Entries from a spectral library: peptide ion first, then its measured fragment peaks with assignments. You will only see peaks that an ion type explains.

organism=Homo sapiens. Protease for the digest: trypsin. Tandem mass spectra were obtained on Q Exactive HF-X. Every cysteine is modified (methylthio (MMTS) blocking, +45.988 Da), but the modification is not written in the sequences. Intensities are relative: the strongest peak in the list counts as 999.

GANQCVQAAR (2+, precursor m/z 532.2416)
  x: 101.0720, intensity: 460, ion: a2
  x: 129.0660, intensity: 489, ion: b2
  x: 175.1190, intensity: 679, ion: y1
  x: 317.1930, intensity: 359, ion: y3
  x: 445.2510, intensity: 829, ion: y4
  x: 544.3170, intensity: 455, ion: y5
  x: 693.3190, intensity: 999, ion: y6
  x: 804.3500, intensity: 363, ion: y7-NH3
Posterior probability: 99%

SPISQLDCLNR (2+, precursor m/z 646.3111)
  x: 157.0970, intensity: 402, ion: a2
  x: 185.0910, intensity: 366, ion: b2
  x: 298.1760, intensity: 284, ion: b3
  x: 551.2410, intensity: 242, ion: y4
  x: 666.2630, intensity: 362, ion: y5
  x: 779.3530, intensity: 508, ion: y6
  x: 907.4200, intensity: 351, ion: y7
  x: 994.4450, intensity: 999, ion: y8
  x: 1107.5320, intensity: 417, ion: y9
Posterior probability: 99%

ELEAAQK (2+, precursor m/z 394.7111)
  x: 102.0550, intensity: 964, ion: a1
  x: 129.1020, intensity: 210, ion: y1-H2O
  x: 130.0860, intensity: 83, ion: y1-NH3
  x: 147.1130, intensity: 82, ion: y1
  x: 215.1390, intensity: 999, ion: a2
  x: 225.1230, intensity: 171, ion: b2-H2O
  x: 243.1330, intensity: 89, ion: b2
  x: 354.1660, intensity: 58, ion: b3-H2O
  x: 399.2350, intensity: 240, ion: y4-H2O
  x: 417.2440, intensity: 382, ion: y4
  x: 528.2780, intensity: 274, ion: y5-H2O
  x: 546.2880, intensity: 467, ion: y5
  x: 659.3700, intensity: 34, ion: y6
Posterior probability: 95%